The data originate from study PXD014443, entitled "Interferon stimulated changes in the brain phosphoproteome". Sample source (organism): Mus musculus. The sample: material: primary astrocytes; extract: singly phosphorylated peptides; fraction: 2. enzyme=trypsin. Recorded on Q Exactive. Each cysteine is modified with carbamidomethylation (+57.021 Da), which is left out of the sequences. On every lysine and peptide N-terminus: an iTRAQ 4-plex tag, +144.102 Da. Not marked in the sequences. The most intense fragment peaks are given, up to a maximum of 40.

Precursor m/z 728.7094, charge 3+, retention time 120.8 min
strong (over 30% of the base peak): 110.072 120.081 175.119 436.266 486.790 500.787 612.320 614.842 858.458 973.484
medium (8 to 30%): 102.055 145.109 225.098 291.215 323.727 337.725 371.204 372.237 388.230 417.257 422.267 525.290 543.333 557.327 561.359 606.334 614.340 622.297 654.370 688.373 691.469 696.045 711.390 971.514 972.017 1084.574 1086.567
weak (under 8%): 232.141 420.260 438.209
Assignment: SGKLS(ph)QELDFVSHNVR
Confidence: 0.99
Share of listed intensity explained: 77%
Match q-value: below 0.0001
From protein: Nucleobindin-1 (Nucb1, Q02819)
Observed mass: 2183.106 Da
Explained peaks: immonium E = 102.055, immonium H = 110.072, immonium F = 120.081, tag ion = 145.109, y1 = 175.119, int SH = 225.098, b1 = 232.141, b4(2+) = 337.725, y3-NH3 = 371.204, b5-H3PO4(2+) = 372.237, y3 = 388.230, b6-H3PO4(2+) = 436.266, int VSHN = 438.209, b7-H3PO4(2+) = 500.787, y4 = 525.290, b8-H3PO4(2+) = 557.327, b3 = 561.359, y5 = 612.320, b9-H3PO4(2+) = 614.842, b10-H3PO4(2+) = 688.373, precursor-H3PO4(3+) = 696.045, y6 = 711.390, y7 = 858.458, y8 = 973.484, y9 = 1086.567